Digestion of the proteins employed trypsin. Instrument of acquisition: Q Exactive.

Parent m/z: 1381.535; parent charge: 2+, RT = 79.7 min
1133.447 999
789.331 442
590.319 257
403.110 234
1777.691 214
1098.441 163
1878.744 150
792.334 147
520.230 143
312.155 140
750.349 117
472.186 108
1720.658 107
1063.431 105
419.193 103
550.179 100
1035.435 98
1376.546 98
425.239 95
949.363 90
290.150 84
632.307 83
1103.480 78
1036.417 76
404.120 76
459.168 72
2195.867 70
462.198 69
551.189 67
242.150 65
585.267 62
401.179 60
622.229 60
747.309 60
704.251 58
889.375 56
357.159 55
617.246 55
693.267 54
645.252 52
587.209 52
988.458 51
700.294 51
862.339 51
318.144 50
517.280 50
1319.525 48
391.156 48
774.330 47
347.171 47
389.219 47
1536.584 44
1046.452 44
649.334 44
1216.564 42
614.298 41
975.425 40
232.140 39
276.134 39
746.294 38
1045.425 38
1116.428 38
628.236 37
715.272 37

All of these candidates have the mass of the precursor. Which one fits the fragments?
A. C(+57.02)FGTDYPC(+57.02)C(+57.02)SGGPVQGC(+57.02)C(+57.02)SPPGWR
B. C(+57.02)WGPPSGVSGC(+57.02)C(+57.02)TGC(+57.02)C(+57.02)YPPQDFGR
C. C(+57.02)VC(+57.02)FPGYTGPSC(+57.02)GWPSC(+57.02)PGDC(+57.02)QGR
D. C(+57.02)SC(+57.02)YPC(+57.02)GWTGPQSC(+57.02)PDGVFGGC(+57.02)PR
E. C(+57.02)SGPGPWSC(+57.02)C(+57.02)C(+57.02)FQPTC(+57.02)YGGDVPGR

Best fit: C

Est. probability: 99%
Fragment ions:
y10 1133.447
y7 789.331
y16 1777.691
y20 2+ 1098.441
y17 1878.744
y4 520.230
y15 1720.658
int PGYT 419.193
y12 1376.546
y8 949.363
y20 2195.867
y5-H2O 617.246
int PGY 318.144
y11 1319.525
y13 1536.584
y2 232.140
y10-NH3 1116.428